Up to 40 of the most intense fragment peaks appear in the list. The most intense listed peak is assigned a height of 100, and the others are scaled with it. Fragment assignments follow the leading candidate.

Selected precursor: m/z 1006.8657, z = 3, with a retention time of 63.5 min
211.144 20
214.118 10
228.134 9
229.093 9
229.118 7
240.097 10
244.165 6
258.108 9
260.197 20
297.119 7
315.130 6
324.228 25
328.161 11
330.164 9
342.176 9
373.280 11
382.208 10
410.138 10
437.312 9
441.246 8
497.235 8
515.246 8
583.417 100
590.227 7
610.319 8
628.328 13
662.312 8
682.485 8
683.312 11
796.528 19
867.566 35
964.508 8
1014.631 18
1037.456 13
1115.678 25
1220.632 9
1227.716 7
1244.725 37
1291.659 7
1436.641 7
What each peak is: 260.197 (y2), 373.280 (y3), 583.417 (y5), 682.485 (y6), 796.528 (y7), 867.566 (y8), 1014.631 (y9), 1115.678 (y10), 1244.725 (y11), 330.164 (b3), 515.246 (b5), 628.328 (b6), 1037.456 (b9), 497.235 (b5-18), 610.319 (b6-18), 211.144 (internal PL), 214.118 (internal NV), 228.134 (internal LN), 229.093 (internal NN), 229.118 (internal VE), 240.097 (internal EQ-18), 258.108 (internal EQ), 297.119 (internal EQG-18), 315.130 (internal EQG), 324.228 (internal PLI), 328.161 (internal NNV), 342.176 (internal LNN), 382.208 (internal ANVP), 410.138 (internal FDM(ox)), 437.312 (internal PLII), 441.246 (internal VLNN)
Best candidate: TVEQGLFDM(ox)PTVLNNVETFANVPLIIK [99%]
Mods: oxidation on M9
Elemental formula: C137H220N32O42S
Theoretical neutral mass: 3017.5784 Da
Bonds covered: 13 of 26
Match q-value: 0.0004
Protein match: NADH dehydrogenase (Quinone) (Cthe_0429, A3DCI8)
Species: Acetivibrio thermocellus
Neutral mass: 3017.575 Da
Order taken from the database: T1-E3, Q4-G5, F7-M9, P10-V16, P23-L24, I26-K27

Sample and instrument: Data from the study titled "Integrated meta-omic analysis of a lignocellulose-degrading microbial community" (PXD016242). Sample conditions: organism: SEM1b microbial consortium (Ruminiclostridium thermocellum, Coprothermobacter proteolyticus, Methanothermobacter thermautotrophicus and others); material: cells from culture; medium: spruce cellulose medium; time: 13 h. Protease for the digest: trypsin. Acquisition: HCD on Q Exactive.